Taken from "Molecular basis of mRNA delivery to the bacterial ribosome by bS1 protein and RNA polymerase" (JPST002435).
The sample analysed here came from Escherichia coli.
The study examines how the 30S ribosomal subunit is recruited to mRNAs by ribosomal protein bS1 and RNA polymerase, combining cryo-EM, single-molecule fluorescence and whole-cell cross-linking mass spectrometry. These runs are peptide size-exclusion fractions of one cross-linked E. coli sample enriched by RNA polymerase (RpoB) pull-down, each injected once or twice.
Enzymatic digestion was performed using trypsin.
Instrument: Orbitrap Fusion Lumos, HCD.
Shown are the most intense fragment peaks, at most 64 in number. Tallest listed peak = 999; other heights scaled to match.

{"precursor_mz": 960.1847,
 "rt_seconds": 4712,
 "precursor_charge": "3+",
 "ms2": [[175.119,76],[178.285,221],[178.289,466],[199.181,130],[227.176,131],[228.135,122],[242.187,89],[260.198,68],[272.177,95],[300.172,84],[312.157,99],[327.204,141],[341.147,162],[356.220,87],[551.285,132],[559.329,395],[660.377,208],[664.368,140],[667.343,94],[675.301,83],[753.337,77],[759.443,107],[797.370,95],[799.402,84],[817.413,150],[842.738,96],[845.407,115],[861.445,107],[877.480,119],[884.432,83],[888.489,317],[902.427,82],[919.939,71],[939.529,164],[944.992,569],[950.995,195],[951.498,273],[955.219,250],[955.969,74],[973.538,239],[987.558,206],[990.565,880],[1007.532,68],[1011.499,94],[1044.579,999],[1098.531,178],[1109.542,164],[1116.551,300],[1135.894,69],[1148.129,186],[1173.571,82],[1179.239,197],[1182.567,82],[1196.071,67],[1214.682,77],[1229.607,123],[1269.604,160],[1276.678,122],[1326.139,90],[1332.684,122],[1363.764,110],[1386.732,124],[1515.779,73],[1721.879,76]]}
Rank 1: no peptide assigned
Precursor neutral mass: 2877.532 Da